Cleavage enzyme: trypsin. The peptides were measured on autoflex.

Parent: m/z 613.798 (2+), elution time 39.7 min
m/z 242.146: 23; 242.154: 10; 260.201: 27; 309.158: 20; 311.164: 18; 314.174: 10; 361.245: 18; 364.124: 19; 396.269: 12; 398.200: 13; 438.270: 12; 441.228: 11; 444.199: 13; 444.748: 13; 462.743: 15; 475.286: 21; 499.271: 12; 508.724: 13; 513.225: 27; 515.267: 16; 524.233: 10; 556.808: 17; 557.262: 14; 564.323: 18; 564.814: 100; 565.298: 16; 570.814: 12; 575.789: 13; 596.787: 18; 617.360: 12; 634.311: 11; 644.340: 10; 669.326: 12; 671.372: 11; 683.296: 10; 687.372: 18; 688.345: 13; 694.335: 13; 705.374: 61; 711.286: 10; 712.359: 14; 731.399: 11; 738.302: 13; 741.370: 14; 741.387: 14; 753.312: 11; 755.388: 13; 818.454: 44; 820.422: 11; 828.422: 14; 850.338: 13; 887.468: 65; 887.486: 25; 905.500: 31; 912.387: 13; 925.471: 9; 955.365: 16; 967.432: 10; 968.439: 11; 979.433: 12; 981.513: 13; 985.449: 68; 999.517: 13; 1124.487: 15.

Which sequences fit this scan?
LQS(+79.97)LTENLTK [0.99]

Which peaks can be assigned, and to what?
b2+ (242.146), b3-H3PO4+ (311.164), y3+ (361.245), y4+ (475.286), y9++ (557.262), p-H3PO4++ (564.814), y6-H2O+ (687.372), y6-NH3+ (688.345), y6+ (705.374), y7+ (818.454), y8-H3PO4+ (887.486), y8-H2O+ (967.432), y8-NH3+ (968.439), b8+ (979.433), y8+ (985.449)

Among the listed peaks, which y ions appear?
y3, y4, y6, y7, y8 and y9.

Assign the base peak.
It is p-H3PO4++ at m/z 564.814: the whole peptide after loss of phosphoric acid.

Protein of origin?
Desmoplakin (DSP, P15924), residues 1706 to 1715.